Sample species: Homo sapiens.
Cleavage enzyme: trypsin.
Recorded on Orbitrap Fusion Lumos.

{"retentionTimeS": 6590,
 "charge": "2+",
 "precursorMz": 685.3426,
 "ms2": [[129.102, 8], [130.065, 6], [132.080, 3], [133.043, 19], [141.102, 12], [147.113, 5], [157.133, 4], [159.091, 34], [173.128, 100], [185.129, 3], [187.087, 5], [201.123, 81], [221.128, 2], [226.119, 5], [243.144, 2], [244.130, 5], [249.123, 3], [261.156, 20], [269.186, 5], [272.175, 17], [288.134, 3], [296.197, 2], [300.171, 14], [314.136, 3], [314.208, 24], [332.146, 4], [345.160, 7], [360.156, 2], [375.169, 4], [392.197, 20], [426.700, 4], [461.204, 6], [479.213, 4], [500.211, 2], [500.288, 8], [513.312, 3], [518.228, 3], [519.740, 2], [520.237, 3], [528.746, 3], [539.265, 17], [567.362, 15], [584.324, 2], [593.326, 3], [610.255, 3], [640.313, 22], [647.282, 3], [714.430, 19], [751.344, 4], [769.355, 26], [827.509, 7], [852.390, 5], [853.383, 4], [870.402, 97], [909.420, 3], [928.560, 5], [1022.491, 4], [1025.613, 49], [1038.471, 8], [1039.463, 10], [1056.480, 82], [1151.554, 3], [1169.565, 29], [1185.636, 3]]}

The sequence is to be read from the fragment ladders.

The neutral mass of the precursor (m/z 685.3426, 2+) is 1368.671 Da.

y ions read from the C-terminal end; the starting point is water plus a proton (19.018):
y1 147.113: +128.095 = K
y2 261.156: +114.043 = N
y3 392.197: +131.041 = M
y4 539.265: +147.068 = F
y5 640.313: +101.048 = T
y6 769.355: +129.042 = E
y7 870.402: +101.047 = T
y8 1056.480: +186.078 = W
y9 1169.565: +113.085 = L/I
Going from the last y ion to the whole peptide (MH+): 200.11 = tentatively L/I + S, or T + V, order unknown

b ions, from the N-terminus, starting at a proton (1.007):
b2 201.123: +200.116 = tentatively L/I + S, or T + V, order unknown
b3 314.208: +113.085 = L/I
b4 500.288: +186.080 = W

Reading, N- to C-terminus: {200.116}LWTETFMNK (unresolved stretches are given as masses). L is written for L/I.

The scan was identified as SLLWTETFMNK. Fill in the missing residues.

SL weighs 200.116, for the gap of 200.116.
Total: 1368.675 Da calculated, 1368.671 Da from the precursor.

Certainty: 99%
Explained peaks: 147.113 -> y_1, 261.156 -> y_2, 392.197 -> y_3, 539.265 -> y_4, 640.313 -> y_5, 769.355 -> y_6, 870.402 -> y_7, 1056.480 -> y_8, 528.746 -> y_8²⁺, 1169.565 -> y_9, 201.123 -> b_2, 314.208 -> b_3, 500.288 -> b_4, 129.102 -> y_1-H2O, 243.144 -> y_2-H2O, 244.130 -> y_2-NH3, 375.169 -> y_3-NH3, 751.344 -> y_6-H2O, 852.390 -> y_7-H2O, 853.383 -> y_7-NH3, 426.700 -> y_7-H2O²⁺, 1038.471 -> y_8-H2O, 1039.463 -> y_8-NH3, 519.740 -> y_8-H2O²⁺, 520.237 -> y_8-NH3²⁺, 1151.554 -> y_9-H2O, 296.197 -> b_3-H2O, 173.128 -> a_2, 221.128 -> internal-TF-CO, 249.123 -> internal-TF, 272.175 -> internal-LW-CO, 288.134 -> internal-WT, 300.171 -> internal-LW, 314.136 -> internal-TET-H2O, 332.146 -> internal-TET, 479.213 -> internal-TETF, 518.228 -> internal-WTET, 159.091 -> immonium W
Probably mixed in: ALC[Carbamidomethyl]PTIFPVVPR, charge 2, m/z 685.39; its peaks: 185.129 -> b_2, 345.160 -> b_3, 567.362 -> y_5, 714.430 -> y_6, 827.509 -> y_7, 928.560 -> y_8, 1025.613 -> y_9